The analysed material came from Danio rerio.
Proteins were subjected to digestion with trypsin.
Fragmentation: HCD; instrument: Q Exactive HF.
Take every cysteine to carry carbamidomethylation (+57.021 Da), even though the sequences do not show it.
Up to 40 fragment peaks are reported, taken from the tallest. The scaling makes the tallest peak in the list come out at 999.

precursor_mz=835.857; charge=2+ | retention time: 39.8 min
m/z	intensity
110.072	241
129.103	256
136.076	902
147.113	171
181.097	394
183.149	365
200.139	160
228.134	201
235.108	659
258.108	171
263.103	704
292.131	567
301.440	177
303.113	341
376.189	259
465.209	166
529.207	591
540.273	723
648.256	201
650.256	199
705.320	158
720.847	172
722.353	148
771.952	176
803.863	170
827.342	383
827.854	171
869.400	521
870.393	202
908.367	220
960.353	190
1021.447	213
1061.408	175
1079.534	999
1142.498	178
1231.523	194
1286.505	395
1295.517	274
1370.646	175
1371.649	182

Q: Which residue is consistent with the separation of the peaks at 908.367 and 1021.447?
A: The difference is 113.080, which corresponds to leucine or isoleucine (L/I), residue mass 113.084.

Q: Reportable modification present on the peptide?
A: Yes. To report: oxidation on M13.

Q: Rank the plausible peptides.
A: DFINCLQNHPEHM(ox) (prob. 98%)

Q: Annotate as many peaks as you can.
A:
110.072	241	imm. H
129.103	256	?
136.076	902	?
147.113	171	?
181.097	394	?
183.149	365	?
200.139	160	?
228.134	201	?
235.108	659	a2
258.108	171	?
263.103	704	b2
292.131	567	?
301.440	177	?
303.113	341	y2
376.189	259	b3
465.209	166	y4-CH4SO
529.207	591	y4
540.273	723	?
648.256	201	y10²⁺
650.256	199	b5
705.320	158	?
720.847	172	?
722.353	148	?
771.952	176	?
803.863	170	?
827.342	383	parent-NH3²⁺
827.854	171	?
869.400	521	?
870.393	202	?
908.367	220	y7
960.353	190	?
1021.447	213	y8
1061.408	175	?
1079.534	999	?
1142.498	178	b9
1231.523	194	y10-CH4SO
1286.505	395	?
1295.517	274	y10
1370.646	175	?
1371.649	182	?